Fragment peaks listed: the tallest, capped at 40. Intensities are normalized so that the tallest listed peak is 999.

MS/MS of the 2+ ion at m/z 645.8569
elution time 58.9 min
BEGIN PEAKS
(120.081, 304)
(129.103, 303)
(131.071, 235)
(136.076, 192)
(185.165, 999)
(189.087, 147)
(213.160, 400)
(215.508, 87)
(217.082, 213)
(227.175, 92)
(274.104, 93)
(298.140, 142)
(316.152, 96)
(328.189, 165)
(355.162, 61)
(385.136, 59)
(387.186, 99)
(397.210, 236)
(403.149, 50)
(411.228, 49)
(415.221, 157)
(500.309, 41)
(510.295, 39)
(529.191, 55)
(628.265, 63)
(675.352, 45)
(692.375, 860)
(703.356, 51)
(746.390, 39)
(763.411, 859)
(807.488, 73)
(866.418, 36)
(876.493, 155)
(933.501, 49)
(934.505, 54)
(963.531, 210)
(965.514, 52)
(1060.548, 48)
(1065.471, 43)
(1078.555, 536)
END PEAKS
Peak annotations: 692.375: y6+; 763.411: y7+ +A; 876.493: y8+ +I; 963.531: y9+ +S; 1078.555: y10+ +D; 213.160: b2+ +LV; 328.189: b3+ +D; 415.221: b4+ +S; 675.352: y6-NH3+; 746.390: y7-NH3+; 1060.548: y10-H2O+; 397.210: b4-H2O+; 510.295: b5-H2O+; 185.165: a2+; 298.140: int DSI-H2O; 316.152: int DSI; 387.186: int DSIA; 136.076: imm Y
Interpretation: LVDSIAPSIYGR [probable, 90%]
Mods: none
Error: +1.0 ppm
Share of listed intensity explained: 71%
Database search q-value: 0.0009
Protein: DNA helicase (PF3D7_1317100, Q8IEE5)
Taxon: Plasmodium falciparum

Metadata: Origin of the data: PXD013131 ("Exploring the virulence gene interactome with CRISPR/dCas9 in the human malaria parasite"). Taxonomy: Plasmodium falciparum 3D7. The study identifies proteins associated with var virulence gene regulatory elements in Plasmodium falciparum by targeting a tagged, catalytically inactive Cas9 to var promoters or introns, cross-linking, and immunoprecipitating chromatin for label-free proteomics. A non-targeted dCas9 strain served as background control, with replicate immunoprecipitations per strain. Conditions of this sample: strain: 3D7. Digestion enzyme: trypsin. Instrument = Q Exactive HF-X; fragmentation = HCD.